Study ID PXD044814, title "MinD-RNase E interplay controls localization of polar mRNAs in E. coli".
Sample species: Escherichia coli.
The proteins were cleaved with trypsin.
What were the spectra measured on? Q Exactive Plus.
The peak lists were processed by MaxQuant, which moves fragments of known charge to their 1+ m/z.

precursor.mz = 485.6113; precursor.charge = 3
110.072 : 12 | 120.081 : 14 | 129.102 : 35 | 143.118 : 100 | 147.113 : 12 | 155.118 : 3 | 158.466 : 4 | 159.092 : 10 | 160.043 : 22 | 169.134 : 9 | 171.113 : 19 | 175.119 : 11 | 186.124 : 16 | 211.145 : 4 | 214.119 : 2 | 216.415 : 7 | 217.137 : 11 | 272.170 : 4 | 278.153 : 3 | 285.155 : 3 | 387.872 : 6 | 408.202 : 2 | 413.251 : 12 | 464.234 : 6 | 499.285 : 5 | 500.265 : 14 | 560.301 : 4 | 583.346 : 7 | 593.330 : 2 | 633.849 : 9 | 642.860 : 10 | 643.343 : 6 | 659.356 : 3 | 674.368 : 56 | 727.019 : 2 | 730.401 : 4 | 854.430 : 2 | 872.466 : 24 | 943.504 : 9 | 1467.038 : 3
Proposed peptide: GINVKAPTPLWMK (almost certain, 99%)
Mods: none
Calculated mass: 1453.8115 Da
Precursor mass error: +0.4 ppm
Matched intensity: 68%
Cleavages seen: 8 of 12
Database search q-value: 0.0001
Protein: Phenylalanine--tRNA ligase beta subunit (pheT, Q8XE32)
Residues: 223-235
Species: Escherichia coli
Order not fixed by the main ion series: G1-I2, V4-K5, P7-T8, P9-L10
Peak labels: 129.102: y1-H2O; 143.118: a2; 147.113: y1; 159.092: immonium W; 171.113: b2; 186.124: NV-CO internal; 211.145: PL internal; 214.119: NV internal; 278.153: y2; 285.155: b3; 413.251: NVKA internal; 464.234: y3; 633.849: y11-H2O(2+); 642.860: y11(2+); 674.368: y5; 872.466: y7; 943.504: y8